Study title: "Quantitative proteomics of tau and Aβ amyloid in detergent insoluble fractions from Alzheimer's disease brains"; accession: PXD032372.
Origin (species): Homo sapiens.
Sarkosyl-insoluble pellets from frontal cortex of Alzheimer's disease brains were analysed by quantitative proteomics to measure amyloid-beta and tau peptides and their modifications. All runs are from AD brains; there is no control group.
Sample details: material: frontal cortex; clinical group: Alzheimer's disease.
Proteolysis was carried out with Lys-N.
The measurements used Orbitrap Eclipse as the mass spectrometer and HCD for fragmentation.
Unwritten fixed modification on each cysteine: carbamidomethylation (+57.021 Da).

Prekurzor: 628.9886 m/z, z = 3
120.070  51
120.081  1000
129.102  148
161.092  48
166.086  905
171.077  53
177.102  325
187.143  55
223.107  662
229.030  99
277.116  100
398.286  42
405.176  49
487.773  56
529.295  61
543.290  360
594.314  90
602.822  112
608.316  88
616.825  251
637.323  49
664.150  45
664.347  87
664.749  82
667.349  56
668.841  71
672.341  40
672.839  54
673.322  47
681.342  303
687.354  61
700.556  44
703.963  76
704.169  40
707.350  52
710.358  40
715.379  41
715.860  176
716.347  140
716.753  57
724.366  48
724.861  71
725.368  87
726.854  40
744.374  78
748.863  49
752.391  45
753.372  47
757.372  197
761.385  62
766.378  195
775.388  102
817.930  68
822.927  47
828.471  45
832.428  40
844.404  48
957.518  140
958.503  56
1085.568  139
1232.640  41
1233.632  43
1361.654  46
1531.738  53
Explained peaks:
166.09 y1 +F
223.11 y2 +G
398.29 b3 +KIR
828.47 b7
957.52 b8 +E
1085.57 b9 +Q
543.29 b9²⁺
1232.64 b10 +F
616.83 b10²⁺
681.34 b11²⁺ +E
724.86 b12²⁺ +S
775.39 b13²⁺ +T
608.32 b10-NH3²⁺
672.34 b11-H2O²⁺
715.86 b12-H2O²⁺
716.35 b12-NH3²⁺
1531.74 b13-H2O
766.38 b13-H2O²⁺
822.93 b14-H2O²⁺
277.12 internal EF
405.18 internal FEQ
120.08 immonium F
672.84 b11-H2O²⁺ iso1
725.37 b12²⁺ iso1
Possible sequences:
  KIRPGEFEQFESTIGF 0.99
Mods: none; Elemental formula: C87H129N21O26; Precursor mass error: +1.2 ppm; Share of listed intensity explained: 64%; Backbone bonds with an ion: 10 of 15; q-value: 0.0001; Protein match: Band 4.1-like protein 3 (EPB41L3, Q9Y2J2); Location: 350-365; Residues the ladder does not order: K1-R3, P4-F7